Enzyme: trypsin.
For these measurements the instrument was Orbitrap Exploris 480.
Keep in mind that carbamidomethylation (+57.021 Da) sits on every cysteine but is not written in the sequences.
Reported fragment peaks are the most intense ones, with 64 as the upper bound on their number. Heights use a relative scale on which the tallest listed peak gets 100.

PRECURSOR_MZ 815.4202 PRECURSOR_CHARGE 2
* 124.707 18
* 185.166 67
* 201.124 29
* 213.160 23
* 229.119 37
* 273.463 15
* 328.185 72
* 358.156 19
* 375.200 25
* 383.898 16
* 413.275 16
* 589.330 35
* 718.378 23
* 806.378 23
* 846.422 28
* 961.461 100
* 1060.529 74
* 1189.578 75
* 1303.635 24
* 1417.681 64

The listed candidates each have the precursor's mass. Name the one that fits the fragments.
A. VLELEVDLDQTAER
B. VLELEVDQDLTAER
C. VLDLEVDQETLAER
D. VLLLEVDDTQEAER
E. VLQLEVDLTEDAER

VLDLEVDQETLAER, option C. The matched b and y ions number 3 for A, 4 for B, 10 for C, 3 for D and 3 for E.

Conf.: 99%
Peak identities: a2 (185.166); internal LD-CO (201.124); b2 (213.160); internal LD (229.119); b3 (328.185); y3 (375.200); y5 (589.330); y6 (718.378); y7 (846.422); y8 (961.461); y9 (1060.529); y10 (1189.578); y12 (1417.681)